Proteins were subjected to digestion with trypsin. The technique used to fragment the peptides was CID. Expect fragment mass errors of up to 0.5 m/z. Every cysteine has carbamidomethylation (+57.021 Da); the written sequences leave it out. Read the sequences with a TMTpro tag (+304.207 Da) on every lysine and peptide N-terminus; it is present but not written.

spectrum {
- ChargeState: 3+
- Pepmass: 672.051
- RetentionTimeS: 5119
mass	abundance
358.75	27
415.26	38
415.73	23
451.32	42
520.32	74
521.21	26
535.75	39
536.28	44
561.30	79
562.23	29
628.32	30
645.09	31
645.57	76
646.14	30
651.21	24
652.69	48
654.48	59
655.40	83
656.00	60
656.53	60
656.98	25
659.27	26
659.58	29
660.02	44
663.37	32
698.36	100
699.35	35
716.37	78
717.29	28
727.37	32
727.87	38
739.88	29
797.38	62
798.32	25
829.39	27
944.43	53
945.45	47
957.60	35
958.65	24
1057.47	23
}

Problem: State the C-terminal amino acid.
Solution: Arginine, R.

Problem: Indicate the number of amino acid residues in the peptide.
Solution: The peptide is 15 residues long.

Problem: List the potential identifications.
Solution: {"SQPVLQIFVHGESLR": 0.99}

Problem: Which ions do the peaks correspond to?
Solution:
  358.75 b4 2+
  520.32 b2
  521.21 b2 isotope
  536.28 b7 2+
  561.30 y5
  562.23 y5 isotope
  659.27 b9 2+
  698.36 y6
  716.37 b4
  717.29 b4 isotope
  727.87 b10 2+
  797.38 y7
  798.32 y7 isotope
  829.39 b5
  944.43 y8
  957.60 b6
  958.65 b6 isotope
  1057.47 y9

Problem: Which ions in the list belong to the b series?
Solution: b2, b4, b5, b6, b7, b9 and b10.